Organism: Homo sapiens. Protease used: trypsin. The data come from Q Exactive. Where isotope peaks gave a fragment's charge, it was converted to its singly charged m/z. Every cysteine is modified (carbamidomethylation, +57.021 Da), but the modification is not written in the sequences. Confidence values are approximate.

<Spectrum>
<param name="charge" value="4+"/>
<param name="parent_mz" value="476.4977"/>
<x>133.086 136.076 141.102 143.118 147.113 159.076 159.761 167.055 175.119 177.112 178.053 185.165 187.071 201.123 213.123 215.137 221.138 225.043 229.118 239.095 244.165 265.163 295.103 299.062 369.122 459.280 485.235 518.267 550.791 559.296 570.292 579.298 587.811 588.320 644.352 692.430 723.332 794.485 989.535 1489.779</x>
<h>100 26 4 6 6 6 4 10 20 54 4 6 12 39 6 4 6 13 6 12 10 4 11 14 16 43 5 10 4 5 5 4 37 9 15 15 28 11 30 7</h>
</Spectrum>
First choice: GEVQAMLGQSTEELRVR, 99%
PTMs: none; Mass error: -0.6 ppm; Backbone bonds with an ion: 8 of 16; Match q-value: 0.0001; Neutral mass: 1901.962 Da; Order not shown by the fragments: G1-E2, V3-Q4, S10-V16
Assigned peaks:
a2: 159.076
y1: 175.119
b2: 187.071
b5: 485.235
y9-NH3^2: 550.791
y9^2: 559.296
y10-NH3^2: 579.298
y10^2: 587.811
y11^2: 644.352
y8: 989.535
y13: 1489.779